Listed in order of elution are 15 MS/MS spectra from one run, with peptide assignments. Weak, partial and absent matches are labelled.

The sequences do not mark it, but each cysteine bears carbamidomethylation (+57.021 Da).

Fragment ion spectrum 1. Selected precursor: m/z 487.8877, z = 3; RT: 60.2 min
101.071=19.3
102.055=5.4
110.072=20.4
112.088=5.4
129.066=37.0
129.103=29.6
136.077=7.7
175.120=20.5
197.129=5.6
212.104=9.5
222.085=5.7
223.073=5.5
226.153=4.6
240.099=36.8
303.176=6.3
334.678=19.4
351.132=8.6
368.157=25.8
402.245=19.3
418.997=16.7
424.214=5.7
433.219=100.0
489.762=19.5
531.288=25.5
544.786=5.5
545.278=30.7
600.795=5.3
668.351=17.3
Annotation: imm Q at 101.07; a(1)+ at 102.06; imm H at 110.07; imm R-NH3 at 112.09; y(1)+ at 175.12; b(2)-H2O+ at 240.10; y(2)+ at 303.18; y(5)++ at 334.68; b(3)-H2O+ at 368.16; y(3)+ at 402.25; y(8)-H3PO4++ at 433.22; y(9)-H3PO4++ at 489.76; y(4)+ at 531.29; y(5)+ at 668.35
Plausible peptides: {"EQQLGS[Phospho]AHEVQR": "99%"}
Elemental formula: C56H93N20O24P | Bonds covered: 5 of 11 | Order not fixed by the main ion series: E1-A7

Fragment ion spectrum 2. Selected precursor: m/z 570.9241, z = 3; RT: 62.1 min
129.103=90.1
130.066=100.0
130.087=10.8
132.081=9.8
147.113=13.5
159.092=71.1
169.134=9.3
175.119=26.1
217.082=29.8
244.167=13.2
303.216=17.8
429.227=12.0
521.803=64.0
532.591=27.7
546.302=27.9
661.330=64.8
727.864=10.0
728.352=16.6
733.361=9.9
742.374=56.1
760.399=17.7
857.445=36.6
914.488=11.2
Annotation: imm W at 159.09; y(1)+ at 175.12; y(2)+ at 303.22; y(7)++ at 429.23; y(4)+ at 546.30; y(5)+ at 661.33; y(6)+ at 760.40; y(7)+ at 857.45
Plausible peptides: {"WSRENT[Phospho]PVDNEKR": "70%", "WS[Phospho]RENTPVDNEKR": "30%"}

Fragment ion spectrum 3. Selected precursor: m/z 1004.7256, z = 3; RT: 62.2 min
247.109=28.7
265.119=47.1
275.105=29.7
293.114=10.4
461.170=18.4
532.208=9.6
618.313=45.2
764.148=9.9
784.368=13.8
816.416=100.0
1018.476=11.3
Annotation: a(2)+ at 265.12; b(2)-H2O+ at 275.11; b(2)+ at 293.11; b(4)-H2O+ at 461.17; b(5)-H2O+ at 532.21; y(6)+ at 618.31; y(8)+ at 816.42; y(10)+ at 1018.48
Plausible peptides: {"EYEGAEENSDEKSEES[Phospho]TSDPTPSSEAK": "15%", "EYEGAEENSDEKS[Phospho]EESTSDPTPSSEAK": "15%", "EYEGAEENS[Phospho]DEKSEESTSDPTPSSEAK": "15%", "EYEGAEENSDEKSEEST[Phospho]SDPTPSSEAK": "5%"}

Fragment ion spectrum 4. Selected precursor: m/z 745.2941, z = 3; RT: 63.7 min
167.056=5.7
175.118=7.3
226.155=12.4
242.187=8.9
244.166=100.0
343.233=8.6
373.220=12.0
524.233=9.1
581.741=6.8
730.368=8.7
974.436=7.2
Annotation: y(2)-H2O+ at 226.16; y(2)+ at 244.17; y(3)+ at 343.23; b(9)-H3PO4++ at 524.23; b(10)-H3PO4++ at 581.74; y(6)+ at 730.37; y(8)+ at 974.44
Plausible peptides: {"RKQYDS[Phospho]DGDDDEEEEVPK": "85%"}
Elemental formula: C87H133N24O43P | Bonds covered: 4 of 17 | Order not fixed by the main ion series: R1-D10, D11-E12, P17-K18

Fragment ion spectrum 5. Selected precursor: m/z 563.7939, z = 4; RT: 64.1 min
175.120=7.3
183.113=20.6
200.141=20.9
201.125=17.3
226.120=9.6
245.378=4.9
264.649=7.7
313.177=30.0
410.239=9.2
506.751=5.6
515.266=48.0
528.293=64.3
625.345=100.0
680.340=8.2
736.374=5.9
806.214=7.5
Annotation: y(1)+ at 175.12; int(AK) at 200.14; a(2)+ at 201.13; int(PQ) at 226.12; y(4)++ at 264.65; y(5)++ at 313.18; b(4)-H2O+ at 410.24; y(4)+ at 528.29; y(5)+ at 625.35; y(6)-NH3+ at 736.37
Plausible peptides: {"EVAKT[Phospho]PQKPQLAQQPPQQR": "60%"}

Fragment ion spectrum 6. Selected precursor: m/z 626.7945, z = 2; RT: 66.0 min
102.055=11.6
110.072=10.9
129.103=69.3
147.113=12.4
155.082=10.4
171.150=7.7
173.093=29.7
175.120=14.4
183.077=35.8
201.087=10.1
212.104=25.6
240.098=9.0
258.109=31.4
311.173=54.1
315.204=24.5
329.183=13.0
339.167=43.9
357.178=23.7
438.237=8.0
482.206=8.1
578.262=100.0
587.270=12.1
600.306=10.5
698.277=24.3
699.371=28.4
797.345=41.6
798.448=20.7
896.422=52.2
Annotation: a(1)+ at 102.06; y(1)-H2O+ at 129.10; y(1)+ at 147.11; a(2)+ at 173.09; b(2)-H2O+ at 183.08; b(2)+ at 201.09; b(3)-H2O+ at 240.10; b(3)+ at 258.11; y(3)+ at 315.20; a(4)+ at 329.18; b(4)-H2O+ at 339.17; b(4)+ at 357.18; b(5)-H2O+ at 438.24; y(4)+ at 482.21; y(6)-H3PO4+ at 600.31; y(6)+ at 698.28; y(7)-H3PO4+ at 699.37; y(7)+ at 797.35; y(8)-H3PO4+ at 798.45; y(8)+ at 896.42
Plausible peptides: {"EAGVVVTDS[Phospho]PAK": "95%", "EAGVVVT[Phospho]DSPAK": "5%"}
Elemental formula: C50H86N13O22P | Bonds covered: 8 of 11 | Order not fixed by the main ion series: E1-A2, T7-D8, P10-A11

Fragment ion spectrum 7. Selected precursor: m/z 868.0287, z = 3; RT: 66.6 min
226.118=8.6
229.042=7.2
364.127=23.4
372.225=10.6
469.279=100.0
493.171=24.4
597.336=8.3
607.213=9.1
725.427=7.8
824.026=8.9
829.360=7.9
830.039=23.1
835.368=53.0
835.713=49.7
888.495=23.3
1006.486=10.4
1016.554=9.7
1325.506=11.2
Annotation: int(QP) at 226.12; b(3)-H3PO4+ at 364.13; y(3)+ at 372.23; y(4)+ at 469.28; b(4)-H3PO4+ at 493.17; y(5)+ at 597.34; b(5)-H3PO4+ at 607.21; y(6)+ at 725.43; precursor-H3PO4+++ at 835.37; y(7)+ at 888.50; y(17)++ at 1006.49; y(8)+ at 1016.55; b(12)-H3PO4+ at 1325.51
Plausible peptides: {"[Acetyl]-S[Phospho]DHENTGENTSEYQYKQPPQK": "98%"}
Elemental formula: C106H157N30O45P | Bonds covered: 7 of 20 | Order not fixed by the main ion series: S1-E4, N5-Y13, P19-K21

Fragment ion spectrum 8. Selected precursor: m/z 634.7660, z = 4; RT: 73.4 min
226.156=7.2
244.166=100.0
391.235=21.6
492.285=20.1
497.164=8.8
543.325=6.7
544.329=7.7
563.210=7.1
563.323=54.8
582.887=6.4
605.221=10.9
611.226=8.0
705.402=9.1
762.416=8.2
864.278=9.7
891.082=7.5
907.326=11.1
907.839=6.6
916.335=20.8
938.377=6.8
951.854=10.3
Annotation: y(2)-H2O+ at 226.16; y(2)+ at 244.17; y(3)+ at 391.24; y(4)+ at 492.29; b(4)+ at 497.16; b(14)+++ at 563.21; y(5)+ at 563.32; b(16)+++ at 611.23; y(7)+ at 705.40; y(8)+ at 762.42; b(7)+ at 864.28; b(16)-H2O++ at 907.33; b(16)++ at 916.34; b(17)++ at 951.85
Plausible peptides: {"[Acetyl]-SDDHHDDEHFHTGDSGAAATFPK": "90%"}
Elemental formula: C107H146N32O41 | Bonds covered: 10 of 22 | Order not fixed by the main ion series: S1-H4, H5-D7, E8-D14, P22-K23

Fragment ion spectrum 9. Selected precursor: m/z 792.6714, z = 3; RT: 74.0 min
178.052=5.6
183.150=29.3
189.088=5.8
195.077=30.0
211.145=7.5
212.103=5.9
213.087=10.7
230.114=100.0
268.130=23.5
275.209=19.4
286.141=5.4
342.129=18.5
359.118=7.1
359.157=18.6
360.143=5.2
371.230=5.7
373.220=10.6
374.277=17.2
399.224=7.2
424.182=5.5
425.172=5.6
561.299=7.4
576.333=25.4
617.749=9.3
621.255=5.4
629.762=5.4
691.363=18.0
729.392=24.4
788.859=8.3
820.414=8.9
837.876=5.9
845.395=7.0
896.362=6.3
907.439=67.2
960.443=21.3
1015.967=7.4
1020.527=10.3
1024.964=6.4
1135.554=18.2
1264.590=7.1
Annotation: b(2)-H2O+ at 212.10; b(2)-NH3+ at 213.09; b(2)+ at 230.11; y(2)+ at 275.21; b(3)-NH3+ at 342.13; b(3)+ at 359.16; int(ETE) at 360.14; y(3)+ at 374.28; y(5)+ at 576.33; y(6)+ at 691.36; y(14)-H3PO4++ at 788.86; y(7)+ at 820.41; y(15)-H3PO4++ at 845.40; y(8)+ at 907.44; y(17)-H3PO4++ at 960.44; y(9)+ at 1020.53; y(18)-H3PO4++ at 1024.96; y(10)+ at 1135.55; y(11)+ at 1264.59
Plausible peptides: {"TQETELT[Phospho]DNEDISEDSDVKK": "99%"}
Elemental formula: C92H151N24O47P | Bonds covered: 11 of 19 | Order not fixed by the main ion series: T1-Q2, T4-N9, S16-D17

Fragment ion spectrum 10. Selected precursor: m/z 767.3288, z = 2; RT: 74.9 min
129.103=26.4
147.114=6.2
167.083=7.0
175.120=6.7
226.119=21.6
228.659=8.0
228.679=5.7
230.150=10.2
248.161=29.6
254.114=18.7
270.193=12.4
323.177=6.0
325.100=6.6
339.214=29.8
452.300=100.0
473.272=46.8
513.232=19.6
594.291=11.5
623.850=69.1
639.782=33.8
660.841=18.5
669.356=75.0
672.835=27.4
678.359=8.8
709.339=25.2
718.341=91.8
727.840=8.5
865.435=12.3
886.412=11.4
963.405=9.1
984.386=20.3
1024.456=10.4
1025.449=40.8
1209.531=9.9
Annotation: y(1)-H2O+ at 129.10; y(1)+ at 147.11; int(PQ) at 226.12; y(2)-H2O+ at 230.15; y(2)+ at 248.16; b(2)+ at 270.19; b(3)-H3PO4+ at 339.21; b(4)-H3PO4+ at 452.30; y(4)+ at 473.27; precursor-H3PO4++ at 718.34; y(8)-H3PO4+ at 886.41; b(8)-H3PO4+ at 963.41; y(8)+ at 984.39
Plausible peptides: {"RIS[Phospho]IPSCS[Phospho]PQTK": "90%", "RIS[Phospho]IPS[Phospho]CSPQTK": "10%"}
Elemental formula: C57H102N18O25P2S | Bonds covered: 5 of 11 | Order not fixed by the main ion series: R1-I2, S3-I4, P5-S8, P9-Q10

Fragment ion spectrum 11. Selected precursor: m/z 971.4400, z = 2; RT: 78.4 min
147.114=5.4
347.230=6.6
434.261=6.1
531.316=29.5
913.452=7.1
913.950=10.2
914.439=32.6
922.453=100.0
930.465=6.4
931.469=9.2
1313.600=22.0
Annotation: y(1)+ at 147.11; y(3)+ at 347.23; y(4)+ at 434.26; y(5)+ at 531.32; b(8)+ at 914.44; precursor-H3PO4++ at 922.45; y(9)-H3PO4+ at 930.47; b(12)-H3PO4+ at 1313.60
Plausible peptides: {"ARLESQNDGCLS[Phospho]PSSLK": "90%"}
Elemental formula: C75H129N24O32PS | Bonds covered: 5 of 16 | Order not fixed by the main ion series: A1-D8, G9-S12, S15-L16

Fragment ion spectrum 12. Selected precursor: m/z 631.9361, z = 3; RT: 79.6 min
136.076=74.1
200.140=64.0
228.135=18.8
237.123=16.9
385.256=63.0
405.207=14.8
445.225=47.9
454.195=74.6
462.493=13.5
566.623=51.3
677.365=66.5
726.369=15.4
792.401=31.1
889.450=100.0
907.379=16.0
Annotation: imm Y at 136.08; a(2)+ at 237.12; y(3)+ at 385.26; y(7)++ at 445.23; b(7)-H3PO4++ at 454.20; y(5)+ at 677.37; b(6)-H3PO4+ at 726.37; y(6)+ at 792.40; y(7)+ at 889.45; b(7)-H3PO4+ at 907.38
Plausible peptides: {"YTHRS[Phospho]VT[Phospho]PDYEPLR": "40%", "YT[Phospho]HRSVT[Phospho]PDYEPLR": "30%", "YT[Phospho]HRS[Phospho]VTPDYEPLR": "10%", "Y[Phospho]THRS[Phospho]VTPDYEPLR": "5%"}

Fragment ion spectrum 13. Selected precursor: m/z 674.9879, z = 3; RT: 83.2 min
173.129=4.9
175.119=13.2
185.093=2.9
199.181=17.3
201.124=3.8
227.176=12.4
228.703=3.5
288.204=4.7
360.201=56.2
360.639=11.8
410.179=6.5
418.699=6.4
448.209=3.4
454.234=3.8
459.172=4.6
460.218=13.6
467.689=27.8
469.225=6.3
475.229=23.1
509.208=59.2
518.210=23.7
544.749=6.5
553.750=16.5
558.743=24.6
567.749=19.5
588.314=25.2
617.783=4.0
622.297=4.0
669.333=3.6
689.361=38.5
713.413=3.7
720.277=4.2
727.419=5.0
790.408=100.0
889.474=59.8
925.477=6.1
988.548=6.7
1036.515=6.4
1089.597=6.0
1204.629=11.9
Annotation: int(TV-CO) at 173.13; y(1)+ at 175.12; int(TV) at 201.12; y(3)+ at 360.20; b(6)++ at 360.64; b(7)++ at 410.18; b(8)-H3PO4++ at 418.70; b(8)-NH3++ at 459.17; b(8)++ at 467.69; b(9)-H3PO4++ at 469.23; y(4)+ at 475.23; b(9)-H2O++ at 509.21; b(9)++ at 518.21; b(10)-H2O++ at 558.74; b(10)++ at 567.75; y(5)+ at 588.31; b(6)-H3PO4+ at 622.30; b(13)-H3PO4++ at 669.33; y(6)+ at 689.36; b(6)+ at 720.28; y(7)+ at 790.41; y(8)+ at 889.47; y(9)+ at 988.55; b(10)-H3PO4+ at 1036.52; y(10)+ at 1089.60; y(11)+ at 1204.63
Plausible peptides: {"KES[Phospho]GTHVDTVVTTIDGQR": "60%", "KESGT[Phospho]HVDTVVTTIDGQR": "40%"}

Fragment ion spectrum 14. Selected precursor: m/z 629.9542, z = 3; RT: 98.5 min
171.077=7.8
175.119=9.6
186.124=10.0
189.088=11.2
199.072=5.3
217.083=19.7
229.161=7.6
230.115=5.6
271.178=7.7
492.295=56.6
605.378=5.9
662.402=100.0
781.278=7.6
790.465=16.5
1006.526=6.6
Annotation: y(1)+ at 175.12; int(GK) at 186.12; a(2)+ at 189.09; b(2)-H2O+ at 199.07; b(2)+ at 217.08; int(TQ) at 230.12; y(2)-NH3+ at 271.18; y(4)+ at 492.30; y(5)+ at 605.38; y(6)+ at 662.40; y(7)+ at 790.47; y(9)+ at 1006.53
Plausible peptides: {"TDGKSS[Phospho]PEDTQGLGFLR": "70%", "TDGKS[Phospho]SPEDTQGLGFLR": "15%"}

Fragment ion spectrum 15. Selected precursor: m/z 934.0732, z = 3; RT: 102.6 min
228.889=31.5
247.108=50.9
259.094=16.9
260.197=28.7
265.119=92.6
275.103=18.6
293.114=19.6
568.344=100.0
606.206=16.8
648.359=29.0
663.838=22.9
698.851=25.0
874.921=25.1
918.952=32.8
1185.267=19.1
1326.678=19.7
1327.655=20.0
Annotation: int(EE) at 259.09; y(2)+ at 260.20; a(2)+ at 265.12; b(2)-H2O+ at 275.10; b(2)+ at 293.11; b(5)-H2O+ at 606.21; y(6)+ at 648.36; y(12)++ at 663.84; y(17)-H3PO4++ at 918.95; y(12)+ at 1326.68
Plausible peptides: {"EYSDEELAQELS[Phospho]PSEEHVSTAEIK": "60%"}

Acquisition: Organism of origin: Caenorhabditis elegans. Conditions of this sample: material: whole animals, neuronal proteins labelled by TurboID; genotype: pan-neuronal pkc-1(A160E) gain of function; pan-neuronal TurboID; time: young adult; extract: streptavidin-enriched proteins, phosphopeptides. Peptides were produced with trypsin as the protease. Acquired on Q Exactive HF with HCD.